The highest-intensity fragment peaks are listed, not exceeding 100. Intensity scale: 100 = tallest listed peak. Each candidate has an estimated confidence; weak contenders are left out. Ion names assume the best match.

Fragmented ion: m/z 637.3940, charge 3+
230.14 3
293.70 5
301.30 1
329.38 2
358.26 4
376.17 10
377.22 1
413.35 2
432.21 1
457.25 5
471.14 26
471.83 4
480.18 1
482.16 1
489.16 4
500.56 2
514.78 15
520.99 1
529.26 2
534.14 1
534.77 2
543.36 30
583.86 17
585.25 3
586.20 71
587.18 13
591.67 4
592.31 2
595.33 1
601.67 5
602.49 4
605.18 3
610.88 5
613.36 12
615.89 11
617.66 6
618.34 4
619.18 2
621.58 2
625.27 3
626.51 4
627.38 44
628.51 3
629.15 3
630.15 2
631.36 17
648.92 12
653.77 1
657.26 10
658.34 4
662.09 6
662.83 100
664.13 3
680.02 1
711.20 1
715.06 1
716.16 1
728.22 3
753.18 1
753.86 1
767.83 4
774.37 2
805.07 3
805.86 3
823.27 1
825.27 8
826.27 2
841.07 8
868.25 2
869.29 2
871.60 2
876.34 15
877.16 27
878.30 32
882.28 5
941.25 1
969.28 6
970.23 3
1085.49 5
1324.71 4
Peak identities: [(376.17, "y1 +K[+229.1629]"), (489.16, "y2 +L"), (586.20, "y3 +P"), (293.70, "y3++"), (657.26, "y4 +A"), (728.22, "y5 +A"), (825.27, "y6 +P"), (413.35, "y6++"), (882.28, "y7 +G"), (969.28, "y8 +S"), (514.78, "b6++"), (1085.49, "b7 +G"), (543.36, "b7++"), (591.67, "b8++ +P"), (627.38, "b9++ +A"), (1324.71, "b10 +A"), (662.83, "b10++"), (767.83, "b12++ +PL"), (471.14, "b5++ or y2-H2O"), (631.36, "precursor-H2O+++"), (377.22, "y1 M+1"), (587.18, "y3 M+1"), (826.27, "y6 M+1"), (970.23, "y8 M+1")]
ID: [+229.1629]-AK[+229.1629]GPESGPAAPLK[+229.1629]
Confidence in the match: 0.99
Mods: a TMT 6/10/11-plex tag on the N-terminus, a TMT 6/10/11-plex tag on K2 and a TMT 6/10/11-plex tag on K13; Molecular formula: C78[13C]12H151N18[15N]3O23; Share of listed intensity explained: 61%; Protein match: SH3 and multiple ankyrin repeat domains protein 2 (Shank2, Q80Z38); Residues: 804-816; Species: Mus musculus

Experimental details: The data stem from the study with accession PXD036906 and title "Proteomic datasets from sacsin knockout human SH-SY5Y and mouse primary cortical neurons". The sample originates from Mus musculus. The enzyme used for digestion was trypsin. Fragmentation | CID. Low-resolution MS/MS; allow 0.5 m/z on fragment masses.